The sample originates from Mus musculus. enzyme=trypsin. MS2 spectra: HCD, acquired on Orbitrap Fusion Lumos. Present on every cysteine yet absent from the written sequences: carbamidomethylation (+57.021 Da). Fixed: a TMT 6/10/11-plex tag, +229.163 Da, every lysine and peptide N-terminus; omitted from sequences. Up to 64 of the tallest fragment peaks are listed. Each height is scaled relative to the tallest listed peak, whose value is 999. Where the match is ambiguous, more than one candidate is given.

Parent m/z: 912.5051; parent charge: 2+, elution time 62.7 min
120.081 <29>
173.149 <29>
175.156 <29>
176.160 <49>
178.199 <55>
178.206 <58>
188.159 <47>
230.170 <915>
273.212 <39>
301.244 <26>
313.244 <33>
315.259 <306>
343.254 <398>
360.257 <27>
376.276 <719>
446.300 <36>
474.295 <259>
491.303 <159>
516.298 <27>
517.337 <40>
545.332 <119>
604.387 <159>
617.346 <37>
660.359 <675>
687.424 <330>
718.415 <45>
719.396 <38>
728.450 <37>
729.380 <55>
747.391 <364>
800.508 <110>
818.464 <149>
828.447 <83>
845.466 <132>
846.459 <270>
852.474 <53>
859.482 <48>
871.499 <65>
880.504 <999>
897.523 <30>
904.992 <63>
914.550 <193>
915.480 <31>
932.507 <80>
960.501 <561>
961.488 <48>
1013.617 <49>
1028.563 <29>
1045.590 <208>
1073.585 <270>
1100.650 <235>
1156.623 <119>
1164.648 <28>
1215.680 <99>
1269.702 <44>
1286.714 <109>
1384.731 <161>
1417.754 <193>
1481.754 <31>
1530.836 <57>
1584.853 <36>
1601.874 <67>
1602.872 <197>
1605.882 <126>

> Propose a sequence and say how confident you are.
IMADSVNIM(+15.99)LDK [99%]

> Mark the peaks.
230.170 = whole tag, 315.259 = a1, 343.254 = b1, 376.276 = y1, 446.300 = a2, 474.295 = b2, 491.303 = y2, 517.337 = a3, 545.332 = b3, 604.387 = y3, 660.359 = b4, 687.424 = y4-CH4SO, 719.396 = a5, 729.380 = b5-H2O, 747.391 = b5, 800.508 = y5-CH4SO, 818.464 = a6, 828.447 = b6-H2O, 846.459 = b6, 880.504 = precursor-CH4SO²⁺, 914.550 = y6-CH4SO, 932.507 = a7, 960.501 = b7, 1013.617 = y7-CH4SO, 1045.590 = a8, 1073.585 = b8, 1100.650 = y8-CH4SO, 1156.623 = b9-CH4SO, 1164.648 = y8, 1215.680 = y9-CH4SO, 1269.702 = b10-CH4SO, 1286.714 = y10-CH4SO, 1384.731 = b11-CH4SO, 1417.754 = y11-CH4SO, 1481.754 = y11

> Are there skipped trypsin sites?
No missed cleavages.